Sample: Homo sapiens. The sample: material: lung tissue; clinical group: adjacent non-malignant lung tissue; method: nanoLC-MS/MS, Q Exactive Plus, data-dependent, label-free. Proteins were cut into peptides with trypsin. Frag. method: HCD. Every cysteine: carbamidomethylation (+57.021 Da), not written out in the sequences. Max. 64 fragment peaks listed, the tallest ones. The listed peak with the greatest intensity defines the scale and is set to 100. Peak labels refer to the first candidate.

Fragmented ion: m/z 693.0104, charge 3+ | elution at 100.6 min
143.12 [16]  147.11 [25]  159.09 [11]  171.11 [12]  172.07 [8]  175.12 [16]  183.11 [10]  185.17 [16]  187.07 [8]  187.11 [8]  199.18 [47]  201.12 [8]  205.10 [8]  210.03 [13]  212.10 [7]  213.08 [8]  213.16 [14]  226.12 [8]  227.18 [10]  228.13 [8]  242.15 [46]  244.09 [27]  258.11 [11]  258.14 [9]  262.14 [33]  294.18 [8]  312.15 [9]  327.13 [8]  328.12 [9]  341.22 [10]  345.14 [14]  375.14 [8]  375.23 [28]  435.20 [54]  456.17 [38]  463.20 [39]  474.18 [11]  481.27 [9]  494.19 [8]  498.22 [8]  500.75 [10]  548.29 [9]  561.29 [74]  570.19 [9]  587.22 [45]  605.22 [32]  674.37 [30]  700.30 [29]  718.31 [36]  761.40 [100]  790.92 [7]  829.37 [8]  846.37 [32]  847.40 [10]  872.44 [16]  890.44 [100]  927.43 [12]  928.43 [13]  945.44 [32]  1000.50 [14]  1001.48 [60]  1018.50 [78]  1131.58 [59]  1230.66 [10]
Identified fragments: internal LG-CO at 143.12; y1 at 147.11; internal LG at 171.11; internal SL-H2O at 183.11; internal VL-CO at 185.17; internal GE at 187.07; internal SL at 201.12; internal VL at 213.16; internal QV at 228.13; internal LQ at 242.15; internal DQ at 244.09; internal QE at 258.11; internal SLG at 258.14; y2 at 262.14; internal TDQ-H2O at 327.13; b3-H2O at 328.12; internal LQV at 341.22; internal TDQ at 345.14; internal DQM at 375.14; y3 at 375.23; b4-H2O at 456.17; b4 at 474.18; y9-H2O^2 at 500.75; y5 at 561.29; b5-H2O at 587.22; b5 at 605.22; y6 at 674.37; b6-H2O at 700.30; b6 at 718.31; y7 at 761.40; b7 at 846.37; y8-H2O at 872.44; y8 at 890.44; b8-H2O at 927.43; b8-H2O+i at 928.43; b8 at 945.44; y9-H2O at 1000.50; y9-NH3 at 1001.48; y9 at 1018.50; y10 at 1131.58; y11 at 1230.66
Leading candidate: ETDQMLQVLQESLGELDK via the M+1 peak
Est. probability: 0.90
Modified residues: none
Matched intensity: 78%
Backbone bonds with an ion: 13 of 17
Protein match: Utrophin (UTRN, P46939)
Location: 1341-1358
Taxon: Homo sapiens
Observed mass: 2076.009 Da (M+1 peak)